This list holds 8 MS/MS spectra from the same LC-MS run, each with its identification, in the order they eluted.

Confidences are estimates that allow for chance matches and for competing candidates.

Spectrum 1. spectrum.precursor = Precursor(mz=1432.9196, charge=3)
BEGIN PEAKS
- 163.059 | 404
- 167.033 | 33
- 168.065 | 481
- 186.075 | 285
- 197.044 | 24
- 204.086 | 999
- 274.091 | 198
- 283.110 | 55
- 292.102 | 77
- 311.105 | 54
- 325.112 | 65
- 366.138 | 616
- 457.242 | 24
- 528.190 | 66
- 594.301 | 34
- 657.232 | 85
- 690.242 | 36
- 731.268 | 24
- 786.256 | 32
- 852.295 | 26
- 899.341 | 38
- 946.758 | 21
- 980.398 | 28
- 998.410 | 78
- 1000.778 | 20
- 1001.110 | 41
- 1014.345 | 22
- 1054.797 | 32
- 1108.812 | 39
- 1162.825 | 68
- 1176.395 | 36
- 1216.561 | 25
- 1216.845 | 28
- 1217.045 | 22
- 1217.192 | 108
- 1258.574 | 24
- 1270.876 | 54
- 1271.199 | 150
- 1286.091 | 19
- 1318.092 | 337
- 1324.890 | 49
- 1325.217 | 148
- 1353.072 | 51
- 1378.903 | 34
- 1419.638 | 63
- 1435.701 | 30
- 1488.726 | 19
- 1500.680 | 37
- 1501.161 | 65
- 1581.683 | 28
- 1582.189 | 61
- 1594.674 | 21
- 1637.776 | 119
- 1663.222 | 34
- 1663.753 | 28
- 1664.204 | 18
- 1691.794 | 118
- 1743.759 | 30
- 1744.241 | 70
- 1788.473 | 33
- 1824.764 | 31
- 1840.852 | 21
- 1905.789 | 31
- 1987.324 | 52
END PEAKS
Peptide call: M(ox)YSEGSDIVPQSNETALHYFK plus an N-glycan near 1865 Da; its composition is open
Match confidence: 90%
Fragment matches: 168.065 (oxonium HexNAc-2H2O), 186.075 (oxonium HexNAc-H2O), 204.086 (oxonium HexNAc), 283.110 (a2), 311.105 (b2), 366.138 (oxonium HexHexNAc), 457.242 (y3), 528.190 (oxonium Hex2HexNAc), 594.301 (y4), 786.256 (b7), 899.341 (b8), 946.758 (Y2³⁺), 980.398 (b9-H2O), 998.410 (b9), 1000.778 (Y3³⁺), 1001.110 (Y3³⁺ 13C), 1054.797 (Y4³⁺), 1108.812 (Y5³⁺), 1216.561 (Y0²⁺), 1318.092 (Y1²⁺), 1419.638 (Y2²⁺), 1581.683 (Y4²⁺), 1582.189 (Y4²⁺ 13C)

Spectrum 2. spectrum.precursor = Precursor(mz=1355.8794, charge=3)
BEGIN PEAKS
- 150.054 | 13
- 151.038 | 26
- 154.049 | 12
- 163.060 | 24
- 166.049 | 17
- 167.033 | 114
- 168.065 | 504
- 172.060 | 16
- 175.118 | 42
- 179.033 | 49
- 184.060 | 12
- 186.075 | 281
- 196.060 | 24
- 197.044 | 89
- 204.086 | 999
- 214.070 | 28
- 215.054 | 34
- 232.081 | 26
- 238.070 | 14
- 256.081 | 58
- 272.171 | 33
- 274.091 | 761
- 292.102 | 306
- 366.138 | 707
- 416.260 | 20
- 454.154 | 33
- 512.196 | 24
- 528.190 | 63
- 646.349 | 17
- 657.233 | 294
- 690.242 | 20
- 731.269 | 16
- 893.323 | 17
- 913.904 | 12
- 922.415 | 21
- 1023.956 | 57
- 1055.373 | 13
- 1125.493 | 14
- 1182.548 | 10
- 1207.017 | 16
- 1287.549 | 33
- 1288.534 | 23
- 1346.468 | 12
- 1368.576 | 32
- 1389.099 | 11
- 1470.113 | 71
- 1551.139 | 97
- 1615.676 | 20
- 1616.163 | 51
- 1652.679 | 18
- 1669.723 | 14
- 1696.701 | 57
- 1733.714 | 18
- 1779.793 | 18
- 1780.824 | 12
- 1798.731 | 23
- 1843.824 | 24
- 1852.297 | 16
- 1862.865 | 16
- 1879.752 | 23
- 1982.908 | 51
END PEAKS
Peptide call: GTFTDC(cam)ALAN(HexNAc4Hex6Fuc1NeuAc1)M(ox)TEQIR
Match confidence: 90%
PTMs: carbamidomethylation on C6, an N-glycan of composition HexNAc4Hex6Fuc1NeuAc1 on N10 and oxidation on M11 | Order not fixed by the main ion series: G1-M11, T12-E13, Q14-I15
Fragment matches: 168.065 (oxonium HexNAc-2H2O), 175.118 (y1), 186.075 (oxonium HexNAc-H2O), 204.086 (oxonium HexNAc), 274.091 (oxonium NeuAc-H2O), 292.102 (oxonium NeuAc), 366.138 (oxonium HexHexNAc), 416.260 (y3), 512.196 (oxonium HexHexNAcFuc), 528.190 (oxonium Hex2HexNAc), 646.349 (y5), 657.233 (oxonium HexHexNAcNeuAc), 922.415 (Y0²⁺), 1023.956 (Y1²⁺), 1125.493 (Y2²⁺), 1287.549 (Y4²⁺), 1368.576 (Y5²⁺), 1652.679 (b15-NH3), 1669.723 (b15), 1843.824 (Y0)

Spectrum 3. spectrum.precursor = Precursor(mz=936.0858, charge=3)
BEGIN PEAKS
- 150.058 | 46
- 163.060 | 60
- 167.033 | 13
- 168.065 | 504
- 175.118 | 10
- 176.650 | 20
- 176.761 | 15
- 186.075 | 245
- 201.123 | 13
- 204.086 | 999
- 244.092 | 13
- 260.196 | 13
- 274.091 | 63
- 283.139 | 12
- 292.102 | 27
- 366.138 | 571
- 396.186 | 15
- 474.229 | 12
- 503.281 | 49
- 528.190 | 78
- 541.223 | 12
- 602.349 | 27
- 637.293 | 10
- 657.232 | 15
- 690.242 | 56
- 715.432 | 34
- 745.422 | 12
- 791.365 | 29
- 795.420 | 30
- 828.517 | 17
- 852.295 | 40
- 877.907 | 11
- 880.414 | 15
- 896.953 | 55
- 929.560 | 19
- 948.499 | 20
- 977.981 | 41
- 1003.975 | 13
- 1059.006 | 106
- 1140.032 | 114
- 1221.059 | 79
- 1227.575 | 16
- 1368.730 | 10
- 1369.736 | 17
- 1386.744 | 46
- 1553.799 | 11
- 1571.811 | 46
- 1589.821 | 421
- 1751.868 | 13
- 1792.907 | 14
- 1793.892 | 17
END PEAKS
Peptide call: EVNDTLLVNELK with an N-glycan of about 1419 Da, composition not settled
Match confidence: 90%
Fragment matches: 168.065 (oxonium HexNAc-2H2O), 186.075 (oxonium HexNAc-H2O), 201.123 (a2), 204.086 (oxonium HexNAc), 244.092 (NE internal), 260.196 (y2), 366.138 (oxonium HexHexNAc), 503.281 (y4), 528.190 (oxonium Hex2HexNAc), 541.223 (b5-H2O), 602.349 (y5), 715.432 (y6), 795.420 (Y1²⁺), 828.517 (y7), 896.953 (Y2²⁺), 929.560 (y8), 977.981 (Y3²⁺), 1059.006 (Y4²⁺), 1140.032 (Y5²⁺), 1386.744 (Y0), 1589.821 (Y1), 1792.907 (Y2)

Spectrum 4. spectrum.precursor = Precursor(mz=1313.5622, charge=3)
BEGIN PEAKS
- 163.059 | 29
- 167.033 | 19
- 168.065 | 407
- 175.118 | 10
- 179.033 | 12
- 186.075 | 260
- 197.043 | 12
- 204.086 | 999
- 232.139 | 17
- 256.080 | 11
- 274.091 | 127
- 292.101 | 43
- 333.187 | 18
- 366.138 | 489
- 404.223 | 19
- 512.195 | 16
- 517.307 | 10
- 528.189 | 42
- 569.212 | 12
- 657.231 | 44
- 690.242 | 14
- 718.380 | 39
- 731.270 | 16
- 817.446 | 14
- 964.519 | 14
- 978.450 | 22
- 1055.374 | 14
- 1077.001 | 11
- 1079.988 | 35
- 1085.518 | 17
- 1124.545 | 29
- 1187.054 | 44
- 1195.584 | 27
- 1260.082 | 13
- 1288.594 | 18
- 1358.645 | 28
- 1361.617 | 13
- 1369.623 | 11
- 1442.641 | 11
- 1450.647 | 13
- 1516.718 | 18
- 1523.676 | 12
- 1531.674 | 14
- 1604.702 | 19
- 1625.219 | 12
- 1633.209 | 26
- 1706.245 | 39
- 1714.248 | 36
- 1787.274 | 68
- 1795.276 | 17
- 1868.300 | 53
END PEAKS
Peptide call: ITPNNNGTYAC(cam)FVSNLATGR, glycosylated (about 1769 Da of glycan, composition uncertain)
Match confidence: 90%
Fragment matches: 168.065 (oxonium HexNAc-2H2O), 175.118 (y1), 186.075 (oxonium HexNAc-H2O), 204.086 (oxonium HexNAc), 232.139 (y2), 333.187 (y3), 366.138 (oxonium HexHexNAc), 404.223 (y4), 512.195 (oxonium HexHexNAcFuc), 517.307 (y5), 528.189 (oxonium Hex2HexNAc), 718.380 (y7), 817.446 (y8), 964.519 (y9), 978.450 (y18²⁺), 1085.518 (Y0²⁺), 1124.545 (y10), 1187.054 (Y1²⁺), 1195.584 (y11), 1260.082 (Y1+Fuc²⁺), 1288.594 (Y2²⁺), 1358.645 (y12), 1361.617 (Y2+Fuc²⁺), 1369.623 (Y3²⁺), 1450.647 (Y4²⁺), 1516.718 (y14), 1531.674 (Y5²⁺)

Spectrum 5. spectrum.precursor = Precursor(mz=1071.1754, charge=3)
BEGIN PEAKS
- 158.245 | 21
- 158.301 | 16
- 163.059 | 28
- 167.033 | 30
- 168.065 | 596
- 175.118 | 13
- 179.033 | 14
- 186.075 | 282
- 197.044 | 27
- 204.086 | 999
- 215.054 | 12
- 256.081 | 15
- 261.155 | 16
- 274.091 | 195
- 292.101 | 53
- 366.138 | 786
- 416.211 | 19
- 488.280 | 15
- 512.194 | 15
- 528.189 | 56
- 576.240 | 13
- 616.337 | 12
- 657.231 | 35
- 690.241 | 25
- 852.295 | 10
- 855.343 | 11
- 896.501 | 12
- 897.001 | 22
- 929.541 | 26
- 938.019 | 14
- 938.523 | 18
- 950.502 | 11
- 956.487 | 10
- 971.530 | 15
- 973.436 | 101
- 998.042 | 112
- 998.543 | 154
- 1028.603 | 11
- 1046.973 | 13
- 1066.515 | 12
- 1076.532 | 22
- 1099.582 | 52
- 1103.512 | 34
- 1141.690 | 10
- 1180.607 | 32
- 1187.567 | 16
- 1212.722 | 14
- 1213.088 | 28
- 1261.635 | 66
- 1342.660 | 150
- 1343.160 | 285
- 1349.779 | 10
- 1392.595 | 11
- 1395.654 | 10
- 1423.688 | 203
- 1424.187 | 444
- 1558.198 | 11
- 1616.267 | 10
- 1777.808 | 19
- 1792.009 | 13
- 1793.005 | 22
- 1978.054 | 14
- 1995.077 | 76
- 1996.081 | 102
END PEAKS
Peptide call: INNTHALVSLLQNLNK plus an N-glycan near 1420 Da; its composition is open
Match confidence: 90%
Fragment matches: 168.065 (oxonium HexNAc-2H2O), 186.075 (oxonium HexNAc-H2O), 204.086 (oxonium HexNAc), 261.155 (y2), 366.138 (oxonium HexHexNAc), 488.280 (y4), 528.189 (oxonium Hex2HexNAc), 616.337 (y5), 896.501 (Y0²⁺), 897.001 (Y0²⁺ 13C), 929.541 (y8), 950.502 (b9), 998.042 (Y1²⁺), 998.543 (Y1²⁺ 13C), 1028.603 (y9), 1099.582 (Y2²⁺), 1141.690 (y10), 1180.607 (Y3²⁺), 1212.722 (y11), 1261.635 (Y4²⁺), 1342.660 (Y5²⁺), 1343.160 (Y5²⁺ 13C), 1349.779 (y12), 1792.009 (Y0), 1793.005 (Y0 13C), 1995.077 (Y1), 1996.081 (Y1 13C)

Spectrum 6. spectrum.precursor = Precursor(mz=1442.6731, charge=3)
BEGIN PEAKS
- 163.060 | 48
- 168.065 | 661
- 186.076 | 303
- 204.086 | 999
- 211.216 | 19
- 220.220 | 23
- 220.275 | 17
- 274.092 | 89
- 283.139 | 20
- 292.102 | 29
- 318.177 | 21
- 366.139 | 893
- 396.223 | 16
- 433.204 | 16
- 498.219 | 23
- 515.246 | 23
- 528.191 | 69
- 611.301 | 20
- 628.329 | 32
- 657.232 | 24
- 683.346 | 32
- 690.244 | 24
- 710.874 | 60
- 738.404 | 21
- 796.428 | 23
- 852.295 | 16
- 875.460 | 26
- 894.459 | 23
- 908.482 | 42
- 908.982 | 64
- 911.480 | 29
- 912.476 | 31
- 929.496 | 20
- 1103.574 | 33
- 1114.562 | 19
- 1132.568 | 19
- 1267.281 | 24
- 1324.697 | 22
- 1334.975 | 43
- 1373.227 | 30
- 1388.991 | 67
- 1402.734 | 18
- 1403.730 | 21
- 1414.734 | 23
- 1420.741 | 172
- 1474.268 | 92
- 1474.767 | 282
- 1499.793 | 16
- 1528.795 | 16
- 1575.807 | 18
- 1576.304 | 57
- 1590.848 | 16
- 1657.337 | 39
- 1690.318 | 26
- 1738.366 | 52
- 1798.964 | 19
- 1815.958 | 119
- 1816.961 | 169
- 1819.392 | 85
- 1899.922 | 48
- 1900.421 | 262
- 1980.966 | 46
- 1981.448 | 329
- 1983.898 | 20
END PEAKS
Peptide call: IADTNITSIPQGLPPSLTELHLDGNK with an N-glycan of about 1582 Da, composition not settled
Match confidence: 90%
Fragment matches: 168.065 (oxonium HexNAc-2H2O), 186.076 (oxonium HexNAc-H2O), 204.086 (oxonium HexNAc), 283.139 (PQG internal), 318.177 (y3), 366.139 (oxonium HexHexNAc), 396.223 (IPQG internal), 433.204 (y4), 498.219 (b5-NH3), 515.246 (b5), 528.191 (oxonium Hex2HexNAc), 611.301 (b6-NH3), 628.329 (b6), 683.346 (y6), 710.874 (y13²⁺), 796.428 (y7), 908.482 (y17²⁺), 908.982 (y17²⁺ 13C), 911.480 (b9-H2O), 912.476 (b9-H2O 13C), 929.496 (b9), 1402.734 (y13-H2O), 1403.730 (y13-H2O 13C), 1420.741 (y13), 1474.268 (Y1²⁺), 1474.767 (Y1²⁺ 13C), 1575.807 (Y2²⁺), 1576.304 (Y2²⁺ 13C), 1590.848 (y15), 1815.958 (y17), 1816.961 (y17 13C)

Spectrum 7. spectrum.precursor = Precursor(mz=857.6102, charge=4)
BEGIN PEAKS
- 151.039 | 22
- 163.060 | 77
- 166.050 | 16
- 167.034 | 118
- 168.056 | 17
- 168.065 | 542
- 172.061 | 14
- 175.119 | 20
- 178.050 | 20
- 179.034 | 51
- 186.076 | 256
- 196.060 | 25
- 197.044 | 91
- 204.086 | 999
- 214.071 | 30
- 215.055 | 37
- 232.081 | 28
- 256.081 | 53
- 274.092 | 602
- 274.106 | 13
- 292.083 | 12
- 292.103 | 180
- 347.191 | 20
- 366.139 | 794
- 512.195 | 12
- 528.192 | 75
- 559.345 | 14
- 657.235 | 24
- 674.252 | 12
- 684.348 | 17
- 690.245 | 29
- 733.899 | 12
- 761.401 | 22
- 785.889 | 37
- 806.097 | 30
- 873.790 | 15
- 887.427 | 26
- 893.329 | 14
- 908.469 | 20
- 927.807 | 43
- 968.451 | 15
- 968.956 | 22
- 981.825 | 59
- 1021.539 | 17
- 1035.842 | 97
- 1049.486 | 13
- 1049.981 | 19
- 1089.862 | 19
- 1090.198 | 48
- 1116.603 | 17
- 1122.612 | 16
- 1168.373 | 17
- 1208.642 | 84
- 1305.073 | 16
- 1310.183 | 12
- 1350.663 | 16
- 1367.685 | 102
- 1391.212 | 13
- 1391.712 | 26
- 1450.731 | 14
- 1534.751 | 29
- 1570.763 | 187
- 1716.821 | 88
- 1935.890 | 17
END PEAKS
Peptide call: N(HexNAc4Hex5Fuc1NeuAc1)MTLFSDLVAEK
Match confidence: 90%
PTMs: an N-glycan of composition HexNAc4Hex5Fuc1NeuAc1 on N1 | Order not fixed by the main ion series: N1-M2, T3-L4, S6-D7, L8-V9, A10-K12
Fragment matches: 168.065 (oxonium HexNAc-2H2O), 186.076 (oxonium HexNAc-H2O), 204.086 (oxonium HexNAc), 274.092 (oxonium NeuAc-H2O), 292.103 (oxonium NeuAc), 347.191 (y3), 366.139 (oxonium HexHexNAc), 512.195 (oxonium HexHexNAcFuc), 528.192 (oxonium Hex2HexNAc), 559.345 (y5), 657.235 (oxonium HexHexNAcNeuAc), 684.348 (Y0²⁺), 761.401 (y7), 785.889 (Y1²⁺), 887.427 (Y2²⁺), 908.469 (y8), 968.451 (Y3²⁺), 968.956 (Y3²⁺ 13C), 1049.486 (Y4²⁺), 1049.981 (Y4²⁺ 13C), 1122.612 (y10), 1367.685 (Y0), 1570.763 (Y1), 1716.821 (Y1+Fuc), 1935.890 (Y3)

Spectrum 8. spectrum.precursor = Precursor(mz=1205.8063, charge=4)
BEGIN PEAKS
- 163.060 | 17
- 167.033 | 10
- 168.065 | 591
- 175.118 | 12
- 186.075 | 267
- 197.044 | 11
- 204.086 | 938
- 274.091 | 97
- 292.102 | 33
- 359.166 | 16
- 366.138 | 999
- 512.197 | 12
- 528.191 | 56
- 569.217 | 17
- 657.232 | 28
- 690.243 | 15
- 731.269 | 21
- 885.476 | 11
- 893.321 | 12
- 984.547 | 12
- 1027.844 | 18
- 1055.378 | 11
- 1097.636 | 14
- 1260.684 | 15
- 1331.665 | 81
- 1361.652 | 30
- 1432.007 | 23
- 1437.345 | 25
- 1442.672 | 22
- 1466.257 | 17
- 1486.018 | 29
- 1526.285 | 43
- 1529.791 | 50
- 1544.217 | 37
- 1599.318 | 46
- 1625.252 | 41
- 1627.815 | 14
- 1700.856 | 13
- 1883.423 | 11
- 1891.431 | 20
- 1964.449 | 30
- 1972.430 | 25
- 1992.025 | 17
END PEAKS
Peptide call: RSDSVILNVLYGPDAPTISPLNTSYR, glycosylated (about 1972 Da of glycan, composition uncertain)
Match confidence: 90%
Fragment matches: 168.065 (oxonium HexNAc-2H2O), 175.118 (y1), 186.075 (oxonium HexNAc-H2O), 204.086 (oxonium HexNAc), 359.166 (b3), 366.138 (oxonium HexHexNAc), 512.197 (oxonium HexHexNAcFuc), 528.191 (oxonium Hex2HexNAc), 885.476 (b8), 984.547 (b9), 1097.636 (b10), 1260.684 (b11), 1526.285 (Y1²⁺), 1529.791 (b14), 1599.318 (Y1+Fuc²⁺), 1627.815 (Y2²⁺), 1700.856 (Y2+Fuc²⁺)

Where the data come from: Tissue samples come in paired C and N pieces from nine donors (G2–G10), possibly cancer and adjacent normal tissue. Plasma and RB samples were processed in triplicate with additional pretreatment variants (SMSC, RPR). The proteins underwent trypsin digestion. Ion dissociation was performed by HCD.